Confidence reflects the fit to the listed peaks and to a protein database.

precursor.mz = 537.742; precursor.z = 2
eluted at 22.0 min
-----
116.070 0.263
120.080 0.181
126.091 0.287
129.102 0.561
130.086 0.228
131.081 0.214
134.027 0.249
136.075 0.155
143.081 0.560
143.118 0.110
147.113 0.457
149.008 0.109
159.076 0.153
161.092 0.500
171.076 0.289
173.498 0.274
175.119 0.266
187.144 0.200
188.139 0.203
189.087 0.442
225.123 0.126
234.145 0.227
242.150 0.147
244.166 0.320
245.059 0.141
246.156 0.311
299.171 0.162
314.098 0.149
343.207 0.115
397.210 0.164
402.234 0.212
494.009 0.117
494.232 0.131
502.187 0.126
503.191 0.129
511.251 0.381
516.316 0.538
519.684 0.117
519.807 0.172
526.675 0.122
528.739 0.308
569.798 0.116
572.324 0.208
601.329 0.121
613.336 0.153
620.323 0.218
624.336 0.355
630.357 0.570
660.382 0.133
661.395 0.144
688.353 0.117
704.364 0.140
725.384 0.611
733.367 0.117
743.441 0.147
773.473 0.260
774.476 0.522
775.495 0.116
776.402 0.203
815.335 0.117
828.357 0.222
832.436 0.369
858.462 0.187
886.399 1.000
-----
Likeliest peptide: STC[+58.0055]TINYSK
Conf.: very strong, 99%
Competing matches: -
Modifications: carboxymethylation on C3
Molecular formula: C44H71N11O18S
Theoretical neutral mass: 1073.4699 Da
Matched intensity: 36%
Order not shown by the fragments: none
Ions assigned: y1 147.11, y2 234.15, y3 397.21, y4 511.25, y5 624.34, y6 725.38, y7 886.40, y8++ 494.23, b2 189.09, y1-H2O 129.10, y1-NH3 130.09, b2-H2O 171.08, a2 161.09, precursor-H2O++ 528.74, imm. Y 136.08

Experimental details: organism=Sus scrofa. Recorded for this sample: material: vocal fold; treatment: native (not decellularized). Digestion protease: trypsin. Data were collected on Orbitrap Fusion.